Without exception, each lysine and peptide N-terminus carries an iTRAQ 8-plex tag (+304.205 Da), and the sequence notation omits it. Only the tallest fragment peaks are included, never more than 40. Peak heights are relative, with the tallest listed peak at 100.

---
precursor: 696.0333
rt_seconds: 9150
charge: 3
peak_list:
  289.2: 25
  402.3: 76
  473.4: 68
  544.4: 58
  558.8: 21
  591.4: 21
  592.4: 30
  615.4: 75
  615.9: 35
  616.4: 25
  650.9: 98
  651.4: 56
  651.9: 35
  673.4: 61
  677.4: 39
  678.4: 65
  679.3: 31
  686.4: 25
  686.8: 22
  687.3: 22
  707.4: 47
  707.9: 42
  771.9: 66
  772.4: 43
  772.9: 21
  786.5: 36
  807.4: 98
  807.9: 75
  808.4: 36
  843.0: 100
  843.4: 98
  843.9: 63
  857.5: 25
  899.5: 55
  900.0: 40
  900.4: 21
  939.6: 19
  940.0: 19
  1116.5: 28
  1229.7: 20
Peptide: MYEQEMIAIEAAINR (confidence 90%)
PTMs: only the fixed ones
Elemental formula: C83[13C]7H148N23[15N]O28S2
Calculated mass: 2085.0542 Da
Mass error: +11.5 ppm
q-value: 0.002
From protein: Phosphatidylinositol 4,5-bisphosphate 3-kinase catalytic subunit beta isoform (Pik3cb, Q8BTI9)
Taxon: Mus musculus
Ions assigned:
289.2 y2
402.3 y3
473.4 y4
544.4 y5
558.8 b6²⁺
615.4 b7²⁺
615.9 y11²⁺
650.9 b8²⁺
673.4 y6
707.4 b9²⁺
771.9 b10²⁺
786.5 y7
807.4 b11²⁺
843.0 b12²⁺
857.5 y8
899.5 b13²⁺
1116.5 b6
1229.7 b7

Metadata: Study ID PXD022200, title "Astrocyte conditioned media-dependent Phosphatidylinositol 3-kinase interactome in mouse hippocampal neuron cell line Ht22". The sample was prepared from Mus musculus. Sample details: strain: Ht22; material: cells; extract: PI3K p85 immunoprecipitate; mixed channels: astrocyte conditioned media x3, cell-free media x3, blocking-peptide negative control. Enzyme used for proteolysis: trypsin. The instrument in this experiment was Orbitrap Fusion; ions were fragmented by CID. Expect fragment mass errors of up to 0.5 m/z.